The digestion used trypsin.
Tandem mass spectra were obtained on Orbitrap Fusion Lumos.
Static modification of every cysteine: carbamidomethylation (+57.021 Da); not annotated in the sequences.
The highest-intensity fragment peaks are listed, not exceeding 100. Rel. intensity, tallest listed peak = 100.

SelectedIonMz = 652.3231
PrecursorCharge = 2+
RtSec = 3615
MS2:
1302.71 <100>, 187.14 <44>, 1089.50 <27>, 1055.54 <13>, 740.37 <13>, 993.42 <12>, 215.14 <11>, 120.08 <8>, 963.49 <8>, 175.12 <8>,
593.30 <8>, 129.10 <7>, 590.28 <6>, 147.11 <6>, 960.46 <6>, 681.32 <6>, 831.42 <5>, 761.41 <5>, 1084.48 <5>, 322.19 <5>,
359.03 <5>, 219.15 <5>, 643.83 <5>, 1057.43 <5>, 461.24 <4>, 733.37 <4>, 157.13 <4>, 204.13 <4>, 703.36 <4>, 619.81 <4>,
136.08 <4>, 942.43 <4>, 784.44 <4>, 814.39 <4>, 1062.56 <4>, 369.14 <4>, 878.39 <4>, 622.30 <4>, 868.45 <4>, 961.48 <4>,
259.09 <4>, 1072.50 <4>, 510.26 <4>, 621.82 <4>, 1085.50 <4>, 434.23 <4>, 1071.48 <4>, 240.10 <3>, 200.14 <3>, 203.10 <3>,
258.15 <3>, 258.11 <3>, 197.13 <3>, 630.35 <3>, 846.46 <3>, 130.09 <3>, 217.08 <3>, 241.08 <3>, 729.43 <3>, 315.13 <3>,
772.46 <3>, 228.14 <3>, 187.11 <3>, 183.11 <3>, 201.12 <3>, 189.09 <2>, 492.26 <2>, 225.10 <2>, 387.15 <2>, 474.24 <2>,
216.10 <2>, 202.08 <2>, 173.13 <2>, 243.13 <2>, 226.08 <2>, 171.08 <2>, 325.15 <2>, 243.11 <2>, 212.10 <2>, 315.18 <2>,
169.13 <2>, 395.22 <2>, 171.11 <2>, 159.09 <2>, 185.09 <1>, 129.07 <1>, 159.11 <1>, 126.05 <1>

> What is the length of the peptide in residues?
11 residues long.

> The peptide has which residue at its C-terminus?
Lysine, written K.

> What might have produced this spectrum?
TIEEQLENAEK
Estimated probability: 99%

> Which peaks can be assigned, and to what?
y1 = 147.11; y4 = 461.24; y5 = 590.28; y6 = 703.36; y7 = 831.42; y8 = 960.46; y9 = 1089.50; b2 = 215.14; y1-H2O = 129.10; y1-NH3 = 130.09; y2-H2O = 258.15; y7-NH3 = 814.39; b2-H2O = 197.13; a2 = 187.14; ENA internal = 315.13; EEQ-H2O internal = 369.14; EEQ internal = 387.15

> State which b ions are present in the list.
b2.

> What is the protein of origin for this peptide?
DUF4200 domain-containing protein (g.31180, A0A1B6FM39, Cuerna arida), residues 290 to 300; the same sequence is also encoded elsewhere (other genes: 1).